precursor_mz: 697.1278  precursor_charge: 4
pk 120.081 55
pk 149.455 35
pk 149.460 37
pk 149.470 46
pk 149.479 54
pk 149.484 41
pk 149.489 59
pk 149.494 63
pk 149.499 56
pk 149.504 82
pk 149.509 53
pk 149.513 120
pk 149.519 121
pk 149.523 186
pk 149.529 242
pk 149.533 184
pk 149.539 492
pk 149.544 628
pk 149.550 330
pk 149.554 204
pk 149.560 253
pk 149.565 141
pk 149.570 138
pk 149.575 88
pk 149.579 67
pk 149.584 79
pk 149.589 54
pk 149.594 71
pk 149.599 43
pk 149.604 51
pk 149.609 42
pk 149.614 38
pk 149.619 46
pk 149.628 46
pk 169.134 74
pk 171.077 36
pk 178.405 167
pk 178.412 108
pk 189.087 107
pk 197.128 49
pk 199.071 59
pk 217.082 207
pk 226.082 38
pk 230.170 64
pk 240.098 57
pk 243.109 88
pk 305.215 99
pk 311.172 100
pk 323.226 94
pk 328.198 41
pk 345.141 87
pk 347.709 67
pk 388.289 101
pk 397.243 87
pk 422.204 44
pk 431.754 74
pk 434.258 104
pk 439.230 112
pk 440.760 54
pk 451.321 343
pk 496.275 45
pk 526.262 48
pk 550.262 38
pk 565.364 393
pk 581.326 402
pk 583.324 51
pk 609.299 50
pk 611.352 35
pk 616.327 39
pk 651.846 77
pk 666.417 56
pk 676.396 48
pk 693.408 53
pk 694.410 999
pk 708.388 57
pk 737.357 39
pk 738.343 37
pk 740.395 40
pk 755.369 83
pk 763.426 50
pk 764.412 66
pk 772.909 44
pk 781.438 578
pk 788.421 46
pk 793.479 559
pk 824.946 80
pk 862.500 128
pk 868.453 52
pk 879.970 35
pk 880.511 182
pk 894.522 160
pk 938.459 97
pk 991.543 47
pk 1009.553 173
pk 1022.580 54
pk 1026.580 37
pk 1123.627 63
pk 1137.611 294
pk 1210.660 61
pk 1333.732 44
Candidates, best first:
- [TMTpro]-EFLVSEQPVNQSTQISENK[TMTpro] - 99%
Modifications: a TMTpro tag on the N-terminus and a TMTpro tag on K19 | Elemental formula: C109[13C]14H199N27[15N]4O41 | Monoisotopic mass: 2784.4791 Da | Mass error: +1.1 ppm | Explained intensity: 50% | Cleavages seen: 16 of 18 | Source protein: Very large A-kinase anchor protein (CRYBG3, Q68DQ2) | Protein positions: 1357-1375 | Species: Homo sapiens | Precursor neutral mass: 2784.482 Da | Order not shown by the fragments: P8-V9, N10-Q11
Ions assigned:
120.081	Imm-F
169.134	int. PV-28
171.077	int. ST-18
189.087	int. ST
197.128	int. PV
199.071	int. SE-18
217.082	int. SE
243.109	int. NQ
305.215	cleaved tag
311.172	int. PVN
345.141	int. SEQ
347.709	y3^2
434.258	b1
439.230	int. QPVN
451.321	y1
526.262	int. PVNQS
565.364	y2
581.326	b2
666.417	a3
676.396	b3-18
694.410	b3
763.426	y4-18
764.412	y4-17
781.438	y4
793.479	b4
824.946	y12^2
862.500	b5-18
879.970	y13-18^2
880.511	b5
894.522	y5
991.543	b6-18
1009.553	b6
1022.580	y6
1123.627	y7
1137.611	b7
1210.660	y8
1333.732	b9

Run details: The sample was sourced from Homo sapiens. The sample: strain: HCT116; material: cell lysate; extract: soluble fraction after 48-58 °C heat gradient; multiplexed treatments: water control, O-acetyl-ADP-ribose, ADP-ribose, nicotinamide, NAD, AMP (1 mM each). The sample was digested using trypsin. Instrument: Orbitrap Fusion Lumos, HCD.